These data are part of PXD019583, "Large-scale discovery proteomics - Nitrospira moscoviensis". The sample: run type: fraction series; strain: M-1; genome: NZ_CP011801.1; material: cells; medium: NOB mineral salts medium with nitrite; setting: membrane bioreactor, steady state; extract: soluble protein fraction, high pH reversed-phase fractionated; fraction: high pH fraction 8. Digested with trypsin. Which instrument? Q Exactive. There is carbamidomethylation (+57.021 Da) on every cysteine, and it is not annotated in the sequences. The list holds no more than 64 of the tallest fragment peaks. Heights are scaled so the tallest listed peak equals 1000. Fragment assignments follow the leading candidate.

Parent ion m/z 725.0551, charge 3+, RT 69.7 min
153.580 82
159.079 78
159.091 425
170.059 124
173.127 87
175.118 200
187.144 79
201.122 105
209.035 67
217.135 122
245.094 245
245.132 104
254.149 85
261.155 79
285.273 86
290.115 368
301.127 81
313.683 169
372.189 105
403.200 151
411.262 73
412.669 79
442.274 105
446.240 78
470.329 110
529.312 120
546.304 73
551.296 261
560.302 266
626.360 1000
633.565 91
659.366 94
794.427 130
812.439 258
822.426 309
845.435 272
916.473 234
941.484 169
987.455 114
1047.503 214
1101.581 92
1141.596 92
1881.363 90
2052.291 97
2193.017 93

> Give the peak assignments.
159.091: W immonium; 173.127: int. IS-28; 175.118: y1; 187.144: a2; 201.122: int. IS; 301.127: int. HY; 313.683: y6^2+; 411.262: int. PISI; 442.274: y4; 529.312: y5; 551.296: b10-18^2+; 560.302: b10^2+; 626.360: y6; 659.366: b6; 794.427: y7-18; 812.439: y7; 822.426: b7; 941.484: y8; 1101.581: b10-18; 1141.596: y10

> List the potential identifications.
* LTAVHHYPISIEWPSGPLR (very high, 99%)

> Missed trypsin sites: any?
Zero.

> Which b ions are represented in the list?
b6, b7 and b10.